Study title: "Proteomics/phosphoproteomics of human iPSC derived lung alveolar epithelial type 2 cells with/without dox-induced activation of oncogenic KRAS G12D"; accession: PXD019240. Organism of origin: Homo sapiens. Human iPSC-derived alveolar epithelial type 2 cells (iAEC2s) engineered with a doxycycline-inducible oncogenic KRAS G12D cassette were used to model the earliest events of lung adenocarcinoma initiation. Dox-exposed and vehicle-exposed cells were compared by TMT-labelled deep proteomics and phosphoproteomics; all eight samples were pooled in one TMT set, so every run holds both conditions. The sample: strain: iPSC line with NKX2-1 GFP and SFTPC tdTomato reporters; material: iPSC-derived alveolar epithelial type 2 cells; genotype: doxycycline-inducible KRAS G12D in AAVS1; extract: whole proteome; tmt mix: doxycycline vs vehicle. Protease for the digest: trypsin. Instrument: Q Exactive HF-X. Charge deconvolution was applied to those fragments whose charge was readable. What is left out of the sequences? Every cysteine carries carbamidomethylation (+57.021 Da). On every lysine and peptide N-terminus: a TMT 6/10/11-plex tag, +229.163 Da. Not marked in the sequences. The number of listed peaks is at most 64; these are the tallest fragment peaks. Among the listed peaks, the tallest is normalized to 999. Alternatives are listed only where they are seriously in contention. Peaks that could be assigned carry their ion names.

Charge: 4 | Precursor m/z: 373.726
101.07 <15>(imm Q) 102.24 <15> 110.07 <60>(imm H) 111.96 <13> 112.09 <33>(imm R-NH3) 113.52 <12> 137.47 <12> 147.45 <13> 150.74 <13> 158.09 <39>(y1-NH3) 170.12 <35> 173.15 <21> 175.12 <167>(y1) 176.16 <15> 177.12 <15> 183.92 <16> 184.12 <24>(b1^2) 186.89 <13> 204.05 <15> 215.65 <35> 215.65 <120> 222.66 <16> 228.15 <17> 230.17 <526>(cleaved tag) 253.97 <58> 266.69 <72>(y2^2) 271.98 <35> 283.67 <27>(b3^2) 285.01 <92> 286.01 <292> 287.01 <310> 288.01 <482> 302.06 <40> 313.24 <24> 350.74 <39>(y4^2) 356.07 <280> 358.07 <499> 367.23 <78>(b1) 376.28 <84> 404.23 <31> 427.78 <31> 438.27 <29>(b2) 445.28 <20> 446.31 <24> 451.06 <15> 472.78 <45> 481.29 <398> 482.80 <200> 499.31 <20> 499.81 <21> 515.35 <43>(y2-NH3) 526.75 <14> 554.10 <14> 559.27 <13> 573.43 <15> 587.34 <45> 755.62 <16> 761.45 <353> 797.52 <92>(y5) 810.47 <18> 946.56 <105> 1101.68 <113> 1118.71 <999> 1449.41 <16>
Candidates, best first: {"HAQEPPAKR": "fairly high"}
PTMs: only the fixed ones
Elemental formula: C60[13C]8H112N18[15N]2O17
Monoisotopic mass: 1490.8723 Da
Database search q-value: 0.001
Source protein: N-glycosylase/DNA lyase (OGG1, O15527)
Location: 328-336
Precursor neutral mass: 1490.875 Da
Order taken from the database: P6-A7